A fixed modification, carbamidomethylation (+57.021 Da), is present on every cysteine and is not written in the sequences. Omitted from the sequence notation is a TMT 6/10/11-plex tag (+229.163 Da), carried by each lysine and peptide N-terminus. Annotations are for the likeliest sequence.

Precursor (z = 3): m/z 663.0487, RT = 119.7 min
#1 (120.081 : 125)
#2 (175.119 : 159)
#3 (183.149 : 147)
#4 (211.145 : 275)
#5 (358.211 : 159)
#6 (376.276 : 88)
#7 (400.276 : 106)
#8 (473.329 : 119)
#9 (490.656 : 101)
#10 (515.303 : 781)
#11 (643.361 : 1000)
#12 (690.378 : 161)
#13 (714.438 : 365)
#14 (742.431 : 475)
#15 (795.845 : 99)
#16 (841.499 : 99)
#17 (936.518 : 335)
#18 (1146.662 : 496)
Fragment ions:
175.119 y1 +R
690.378 y6
936.518 y8 +FV
1146.662 y10 +PL
400.276 b2 +GI
515.303 b3 +D
643.361 b4 +Q
742.431 b5 +V
841.499 b6 +V
714.438 a5
183.149 internal PL-CO
211.145 internal PL
358.211 internal PLF
120.081 imm F
Shortlist:
* GIDQVVPLFVTTALER, probability 99%
Mods: only the fixed ones
Monoisotopic mass: 1986.1353 Da
Explained intensity: 92%
Bond coverage: 8 of 15
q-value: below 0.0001
Protein match: Importin-7 (ipo7, Q6NYN3)
Location: 753-768
Measured neutral mass: 1986.124 Da

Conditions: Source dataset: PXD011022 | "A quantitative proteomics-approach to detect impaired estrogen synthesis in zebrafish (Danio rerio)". The sample under study is from Danio rerio. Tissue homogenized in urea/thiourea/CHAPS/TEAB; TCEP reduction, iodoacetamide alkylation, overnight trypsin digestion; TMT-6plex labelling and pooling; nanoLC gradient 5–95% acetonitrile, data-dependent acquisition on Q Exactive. Sample details: material: testis; time: 21 days exposure. Enzymatic digestion was performed using trypsin. The instrument was Q Exactive.